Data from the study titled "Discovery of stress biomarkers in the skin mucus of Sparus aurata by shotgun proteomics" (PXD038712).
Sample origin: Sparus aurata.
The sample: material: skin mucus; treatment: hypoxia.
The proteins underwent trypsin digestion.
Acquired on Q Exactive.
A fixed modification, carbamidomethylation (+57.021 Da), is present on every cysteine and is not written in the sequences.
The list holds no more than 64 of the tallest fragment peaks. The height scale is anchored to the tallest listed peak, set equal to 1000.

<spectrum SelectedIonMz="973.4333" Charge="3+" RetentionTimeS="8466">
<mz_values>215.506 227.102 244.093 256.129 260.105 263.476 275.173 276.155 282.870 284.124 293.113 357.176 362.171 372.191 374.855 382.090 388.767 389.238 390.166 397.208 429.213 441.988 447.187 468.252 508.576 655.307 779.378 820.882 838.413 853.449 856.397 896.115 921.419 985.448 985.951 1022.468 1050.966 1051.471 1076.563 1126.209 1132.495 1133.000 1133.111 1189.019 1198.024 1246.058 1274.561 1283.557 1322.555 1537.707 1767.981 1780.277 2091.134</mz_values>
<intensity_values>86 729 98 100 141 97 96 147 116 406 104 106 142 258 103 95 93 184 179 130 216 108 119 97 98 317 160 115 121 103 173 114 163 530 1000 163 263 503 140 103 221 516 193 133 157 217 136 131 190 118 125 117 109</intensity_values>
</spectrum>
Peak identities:
* 276.155 = y2 +EK
* 389.238 = y3 +L
* 779.378 = y7
* 921.419 = y16^2
* 985.448 = y18^2 +GA
* 1050.966 = y19^2 +M
* 1132.495 = y20^2 +Y
* 372.191 = b3 +(pyro)-QFL
* 429.213 = b4 +G
* 655.307 = b6 +PE
* 260.105 = int(MGA)
* 284.124 = int(GPE)
* 390.166 = int(PEY)
* 397.208 = int(LGPE)
* 447.187 = int(GPEY)
* 985.951 = y18^2 isotope
* 1051.471 = y19^2 isotope
* 1133.000 = y20^2 isotope
Putative IDs: {"(pyro)-QFLGPEYMGAMASLRQCTDSTSDLEK": 0.90}
Precursor error: -5.2 ppm
Matched intensity: 53%
Cleavages seen: 9 of 25
Observed mass: 2917.278 Da